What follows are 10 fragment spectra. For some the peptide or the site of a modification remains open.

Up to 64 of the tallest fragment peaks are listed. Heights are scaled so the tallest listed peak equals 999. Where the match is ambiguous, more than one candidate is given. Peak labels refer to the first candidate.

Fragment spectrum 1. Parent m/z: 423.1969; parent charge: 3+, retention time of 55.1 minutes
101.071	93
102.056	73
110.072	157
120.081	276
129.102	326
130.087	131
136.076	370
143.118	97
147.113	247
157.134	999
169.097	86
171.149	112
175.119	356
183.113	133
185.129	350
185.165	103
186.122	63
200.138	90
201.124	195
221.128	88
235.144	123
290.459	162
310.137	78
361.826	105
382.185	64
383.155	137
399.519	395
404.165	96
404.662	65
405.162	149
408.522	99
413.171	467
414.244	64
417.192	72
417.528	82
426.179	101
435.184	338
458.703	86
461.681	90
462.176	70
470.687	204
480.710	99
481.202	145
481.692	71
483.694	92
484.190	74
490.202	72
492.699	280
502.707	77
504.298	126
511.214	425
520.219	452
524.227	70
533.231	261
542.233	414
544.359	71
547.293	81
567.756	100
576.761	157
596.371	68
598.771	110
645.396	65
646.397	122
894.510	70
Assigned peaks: immonium Q = 101.071, a2 = 157.134, y1 = 175.119, b2 = 185.129, y9+++ = 361.826, y10+++ = 399.519, parent-H2O+++ = 417.192, parent-H2O+++ iso1 = 417.528, y8-H2O++ = 483.694, y8-NH3++ = 484.190, y8++ = 492.699, y9-H2O++ = 533.231, y9++ = 542.233, y10++ = 598.771
Sequence: ALVDGPC[Propionamide]TQVR and a calcium ion in place of two protons (+37.947 Da), position not fixed by the fragments (confidence 0.25); anything else (confidence 0.75)

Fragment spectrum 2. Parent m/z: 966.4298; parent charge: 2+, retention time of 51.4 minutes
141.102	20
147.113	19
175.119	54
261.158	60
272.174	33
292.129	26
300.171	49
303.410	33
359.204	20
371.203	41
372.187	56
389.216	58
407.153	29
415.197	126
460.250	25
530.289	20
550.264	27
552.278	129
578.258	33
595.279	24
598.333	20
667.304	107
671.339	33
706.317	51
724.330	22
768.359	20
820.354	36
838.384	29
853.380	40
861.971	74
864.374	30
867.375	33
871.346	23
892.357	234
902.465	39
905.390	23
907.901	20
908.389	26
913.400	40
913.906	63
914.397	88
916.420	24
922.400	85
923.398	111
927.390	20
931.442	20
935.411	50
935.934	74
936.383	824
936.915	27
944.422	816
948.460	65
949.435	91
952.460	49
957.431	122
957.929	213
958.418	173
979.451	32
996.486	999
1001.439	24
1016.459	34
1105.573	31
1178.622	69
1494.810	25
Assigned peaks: y1 = 175.119, y3 = 359.204, y4 = 460.250, b7-H2O = 595.279, y6 = 671.339, y7-NH3 = 768.359, y16++ = 867.375, a9 = 908.389, b9 = 936.383, parent-H2O++ = 957.431, parent-NH3++ = 957.929, y9-NH3 = 979.451, y9 = 996.486
Sequence: TPAQSGAWDPNNPNTPSR plus a sodium ion in place of a proton (+21.982 Da), site not determined (confidence 0.30); anything else (confidence 0.70)

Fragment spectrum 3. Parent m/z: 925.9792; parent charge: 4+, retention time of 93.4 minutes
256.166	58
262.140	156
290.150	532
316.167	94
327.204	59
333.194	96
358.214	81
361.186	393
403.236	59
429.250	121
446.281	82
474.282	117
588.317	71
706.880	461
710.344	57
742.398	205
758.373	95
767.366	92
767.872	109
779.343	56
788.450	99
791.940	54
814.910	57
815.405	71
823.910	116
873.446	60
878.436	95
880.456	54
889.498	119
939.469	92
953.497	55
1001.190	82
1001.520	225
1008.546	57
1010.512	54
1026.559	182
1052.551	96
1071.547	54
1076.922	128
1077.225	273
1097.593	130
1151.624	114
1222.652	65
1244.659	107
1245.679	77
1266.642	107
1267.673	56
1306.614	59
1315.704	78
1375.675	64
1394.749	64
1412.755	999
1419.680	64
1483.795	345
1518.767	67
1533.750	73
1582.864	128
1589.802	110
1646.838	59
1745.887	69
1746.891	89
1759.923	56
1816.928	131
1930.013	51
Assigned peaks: y2 = 290.150, b3 = 316.167, b4 = 429.250, b15-H2O++ = 814.910, b15-NH3++ = 815.405, y10 = 1151.624, y11 = 1266.642, b14 = 1518.767, b30-H2O++ = 1589.802, b15 = 1646.838, b17 = 1816.928, b18 = 1930.013
Sequence: AFPLQCIHIAEGHTKAVLCVDSTDDLLFTGSKDR (confidence 0.55); anything else (confidence 0.45)

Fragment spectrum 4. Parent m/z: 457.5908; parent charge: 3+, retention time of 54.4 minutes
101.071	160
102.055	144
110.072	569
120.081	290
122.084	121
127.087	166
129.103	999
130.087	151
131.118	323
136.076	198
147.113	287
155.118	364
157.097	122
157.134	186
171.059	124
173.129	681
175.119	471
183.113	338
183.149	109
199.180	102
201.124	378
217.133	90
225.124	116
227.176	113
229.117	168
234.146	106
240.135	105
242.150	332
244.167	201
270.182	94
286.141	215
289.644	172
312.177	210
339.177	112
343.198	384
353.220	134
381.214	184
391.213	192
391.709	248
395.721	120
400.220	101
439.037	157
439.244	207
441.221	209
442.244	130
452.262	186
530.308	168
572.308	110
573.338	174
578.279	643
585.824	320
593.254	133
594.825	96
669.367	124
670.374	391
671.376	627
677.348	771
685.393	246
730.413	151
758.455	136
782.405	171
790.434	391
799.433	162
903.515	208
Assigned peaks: immonium E = 102.055, immonium H = 110.072, a2 = 173.129, y1 = 175.119, b2-H2O = 183.113, b2 = 201.124, internal GVL = 270.182, y4++ = 289.644, y2 = 312.177, y5++ = 339.177, internal E[Dehydrated]GVL = 381.214, y6++ = 395.721, y3 = 441.221, y7++ = 452.262, y9++ = 530.308, y4 = 578.279, y10++ = 585.824, y5 = 677.348, y6 = 790.434, y7 = 903.515
Sequence: TVE[Dehydrated]GVLIVHEHR (confidence 0.85); anything else (confidence 0.15)

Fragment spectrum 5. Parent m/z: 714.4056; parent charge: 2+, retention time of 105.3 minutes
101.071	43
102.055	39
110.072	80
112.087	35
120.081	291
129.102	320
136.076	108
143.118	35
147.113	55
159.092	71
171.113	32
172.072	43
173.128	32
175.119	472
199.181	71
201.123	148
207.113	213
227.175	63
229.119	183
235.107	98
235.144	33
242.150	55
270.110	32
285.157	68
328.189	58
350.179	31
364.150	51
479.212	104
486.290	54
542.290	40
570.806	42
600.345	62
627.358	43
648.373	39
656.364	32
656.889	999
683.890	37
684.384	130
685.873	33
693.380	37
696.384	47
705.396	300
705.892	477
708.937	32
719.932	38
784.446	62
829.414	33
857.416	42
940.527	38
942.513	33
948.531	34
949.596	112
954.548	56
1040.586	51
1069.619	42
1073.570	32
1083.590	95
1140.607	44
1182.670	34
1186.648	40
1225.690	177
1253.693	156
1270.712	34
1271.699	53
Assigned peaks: immonium H = 110.072, immonium R-NH3 = 112.087, internal AV-CO = 143.118, internal AV = 171.113, y1 = 175.119, internal IL-CO = 199.181, a2 = 201.123, internal IL = 227.175, b2 = 229.119, internal AVA = 242.150, b3 = 328.189, b4 = 479.212, b10++ = 542.290, b11++ = 570.806, y11++ = 600.345, y12-NH3++ = 648.373, y12++ = 656.889, parent-H2O++ = 705.396, parent-NH3++ = 705.892, a8 = 829.414, b8 = 857.416, y9 = 949.596, b10 = 1083.590, b11 = 1140.607, y11-NH3 = 1182.670, a12 = 1225.690, b12 = 1253.693
Sequence: DLVEAVAHILGIR, carrying a sodium ion in place of a proton (+21.982 Da) at an undetermined site (confidence 0.90)

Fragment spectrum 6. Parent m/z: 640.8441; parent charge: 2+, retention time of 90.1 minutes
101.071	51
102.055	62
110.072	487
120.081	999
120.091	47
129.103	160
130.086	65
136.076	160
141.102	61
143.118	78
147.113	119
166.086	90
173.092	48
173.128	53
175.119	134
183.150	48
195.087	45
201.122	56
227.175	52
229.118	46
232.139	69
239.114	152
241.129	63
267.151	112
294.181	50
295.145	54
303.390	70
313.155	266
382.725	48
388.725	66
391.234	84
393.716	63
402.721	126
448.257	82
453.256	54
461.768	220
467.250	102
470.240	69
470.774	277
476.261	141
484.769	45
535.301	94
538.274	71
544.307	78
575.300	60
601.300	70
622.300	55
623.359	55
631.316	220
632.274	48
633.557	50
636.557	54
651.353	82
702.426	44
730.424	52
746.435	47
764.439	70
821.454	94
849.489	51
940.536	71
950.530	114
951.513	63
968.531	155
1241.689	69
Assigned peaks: immonium H = 110.072, immonium F = 120.081, y1 = 166.086, b1 = 195.087, internal IL = 227.175, y2-H2O = 295.145, y2 = 313.155, b7++ = 382.725, b8-NH3++ = 402.721, b9-NH3++ = 476.261, b9++ = 484.769, b5 = 538.274, a6 = 623.359, b6 = 651.353, b7-H2O = 746.435, b7 = 764.439, b8 = 821.454, a9 = 940.536, b9-H2O = 950.530, b9-NH3 = 951.513, b9 = 968.531
Sequence: [Carbamidomethyl]-HTGGKILGFFF (confidence 0.50); anything else (confidence 0.50)

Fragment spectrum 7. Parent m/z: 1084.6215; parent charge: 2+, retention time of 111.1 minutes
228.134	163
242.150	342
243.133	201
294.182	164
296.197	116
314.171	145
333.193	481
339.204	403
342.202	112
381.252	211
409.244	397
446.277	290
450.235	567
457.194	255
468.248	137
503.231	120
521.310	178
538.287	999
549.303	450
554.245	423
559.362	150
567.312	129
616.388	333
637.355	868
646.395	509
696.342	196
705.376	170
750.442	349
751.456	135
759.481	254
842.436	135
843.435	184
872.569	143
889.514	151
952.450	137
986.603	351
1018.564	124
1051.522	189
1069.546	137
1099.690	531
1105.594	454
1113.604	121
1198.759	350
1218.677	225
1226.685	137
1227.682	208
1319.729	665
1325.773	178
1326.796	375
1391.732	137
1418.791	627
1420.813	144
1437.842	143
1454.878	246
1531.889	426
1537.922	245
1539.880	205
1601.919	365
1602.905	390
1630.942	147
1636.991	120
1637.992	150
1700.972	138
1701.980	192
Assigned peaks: y2 = 333.193, internal PLQ = 339.204, y3 = 446.277, b4-H2O = 450.235, b4 = 468.248, internal QVM[Oxidation]Q = 503.231, b5-H2O = 549.303, y4 = 559.362, b5 = 567.312, y5 = 646.395, b6-H2O = 696.342, y6 = 759.481, y7 = 872.569, b8-H2O = 952.450, y8 = 986.603, b9-H2O = 1051.522, b9 = 1069.546, y9 = 1099.690, y10 = 1198.759, y11 = 1326.796, b12-H2O = 1391.732, y12-NH3 = 1437.842, y12 = 1454.878, y13-CH4SO = 1537.922, y13 = 1601.919, y14-CH4SO = 1636.991, y14-CH4SO iso1 = 1637.992, y14 = 1700.972, y14 iso1 = 1701.980
Sequence: EPLQVM[Oxidation]QQVLNIISLLWK (confidence 0.90)

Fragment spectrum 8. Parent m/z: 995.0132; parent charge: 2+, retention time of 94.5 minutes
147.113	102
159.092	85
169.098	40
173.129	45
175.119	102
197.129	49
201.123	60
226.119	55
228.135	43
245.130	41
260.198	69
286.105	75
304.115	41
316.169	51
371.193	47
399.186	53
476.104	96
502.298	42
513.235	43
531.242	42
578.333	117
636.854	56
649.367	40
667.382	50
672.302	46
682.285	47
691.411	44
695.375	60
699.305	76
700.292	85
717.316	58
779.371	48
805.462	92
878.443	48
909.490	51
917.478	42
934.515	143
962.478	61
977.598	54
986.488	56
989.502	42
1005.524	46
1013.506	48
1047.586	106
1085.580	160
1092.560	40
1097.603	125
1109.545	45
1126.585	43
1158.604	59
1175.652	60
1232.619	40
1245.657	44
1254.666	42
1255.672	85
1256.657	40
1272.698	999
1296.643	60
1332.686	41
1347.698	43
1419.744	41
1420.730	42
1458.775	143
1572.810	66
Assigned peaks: y1 = 147.113, immonium W = 159.092, internal SL-CO = 173.129, internal SL = 201.123, internal PQ = 226.119, internal LN = 228.135, y2 = 260.198, b3-H2O = 286.105, b3 = 304.115, internal QLE = 371.193, b4-H2O = 399.186, b5-H2O = 513.235, b5 = 531.242, y5 = 578.333, y11++ = 636.854, y6 = 691.411, internal PQLENI = 695.375, b6-H2O = 699.305, b6-NH3 = 700.292, b6 = 717.316, y7 = 805.462, y8-NH3 = 917.478, y8 = 934.515, parent-NH3++ = 986.488, y9 = 1047.586, y10-NH3 = 1158.604, y10 = 1175.652, y11-NH3 = 1255.672, y11 = 1272.698, y12 = 1458.775, y13 = 1572.810
Sequence: ESSLNWPQLENIGNFIK (confidence 0.99)

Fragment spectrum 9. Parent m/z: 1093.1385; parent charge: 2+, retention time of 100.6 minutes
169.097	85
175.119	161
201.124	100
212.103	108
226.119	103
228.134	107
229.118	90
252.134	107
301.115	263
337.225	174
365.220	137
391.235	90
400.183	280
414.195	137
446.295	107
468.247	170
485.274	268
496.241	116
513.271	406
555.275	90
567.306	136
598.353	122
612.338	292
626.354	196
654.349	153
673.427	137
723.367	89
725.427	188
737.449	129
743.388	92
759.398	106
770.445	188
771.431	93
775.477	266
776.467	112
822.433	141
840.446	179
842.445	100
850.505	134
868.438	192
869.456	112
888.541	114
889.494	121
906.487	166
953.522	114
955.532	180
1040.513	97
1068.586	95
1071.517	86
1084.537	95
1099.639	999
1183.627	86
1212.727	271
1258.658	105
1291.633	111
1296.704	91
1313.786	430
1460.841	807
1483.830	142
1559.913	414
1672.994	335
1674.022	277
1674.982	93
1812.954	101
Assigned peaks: a2 = 201.124, internal QV = 228.134, b2 = 229.118, internal N[Deamidated]GQ = 301.115, internal N[Deamidated]GQV = 400.183, b4 = 414.195, y4 = 446.295, a5 = 485.274, b5-NH3 = 496.241, b5 = 513.271, internal PLTDQ = 555.275, y11-NH3++ = 598.353, b6 = 626.354, internal PLTDQV = 654.349, y6 = 673.427, b7 = 725.427, y7-H2O = 770.445, y7-NH3 = 771.431, y8 = 889.494, b9-H2O = 955.532, y10 = 1099.639, y11 = 1212.727, y12 = 1313.786, y13 = 1460.841, y14 = 1559.913, y15 = 1672.994
Sequence: LN[Deamidated]GQVLVFTLPLTDQVSVIK (confidence 0.95)

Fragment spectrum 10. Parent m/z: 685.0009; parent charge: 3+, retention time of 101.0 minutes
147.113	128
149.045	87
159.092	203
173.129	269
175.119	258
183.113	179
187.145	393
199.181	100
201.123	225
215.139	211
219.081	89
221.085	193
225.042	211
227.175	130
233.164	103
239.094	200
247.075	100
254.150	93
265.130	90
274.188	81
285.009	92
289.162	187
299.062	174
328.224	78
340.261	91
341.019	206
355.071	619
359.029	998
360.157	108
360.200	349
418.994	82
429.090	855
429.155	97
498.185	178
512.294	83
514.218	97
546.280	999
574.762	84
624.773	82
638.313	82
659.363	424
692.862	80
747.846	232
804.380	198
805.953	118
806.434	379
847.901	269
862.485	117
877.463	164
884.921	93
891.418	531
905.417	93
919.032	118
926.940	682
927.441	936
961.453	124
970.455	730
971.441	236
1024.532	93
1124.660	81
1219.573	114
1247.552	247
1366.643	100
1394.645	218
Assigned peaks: immonium W = 159.092, a2 = 173.129, y1 = 175.119, b2-H2O = 183.113, internal LT-CO = 187.145, b2 = 201.123, internal LT = 215.139, b3-H2O = 254.150, y5-NH3++ = 265.130, y3 = 289.162, y4 = 360.200, y5 = 546.280, y6 = 659.363, y13++ = 747.846, y14++ = 804.380, y7 = 806.434, y15++ = 847.901, y8 = 877.463, y16++ = 891.418, y17++ = 926.940, y17++ iso1 = 927.441, y18-H2O++ = 961.453, y18++ = 970.455, y9 = 1024.532, a12 = 1219.573, b12 = 1247.552, a13 = 1366.643, b13 = 1394.645
Sequence: LSASSLTMESFAFLWAGGR with a sodium ion in place of a proton (+21.982 Da) (unlocalised) (confidence 0.90)

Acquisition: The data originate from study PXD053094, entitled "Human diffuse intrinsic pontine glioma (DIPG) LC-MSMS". Sample from Homo sapiens. Whole-cell lysates of DIPG cells immunoprecipitated with anti-Flag affinity gel, eluates run on SDS-PAGE, Coomassie-stained bands excised, in-gel digested and analysed by LC-MS/MS on a Q Exactive HF; database search against human UniProt at 1% FDR. Conditions of this sample: material: anti-Flag immunoprecipitate from whole-cell lysate; extract: Flag affinity pull-down, SDS-PAGE gel bands. Digestion protease: trypsin. These are HCD spectra acquired on Q Exactive HF.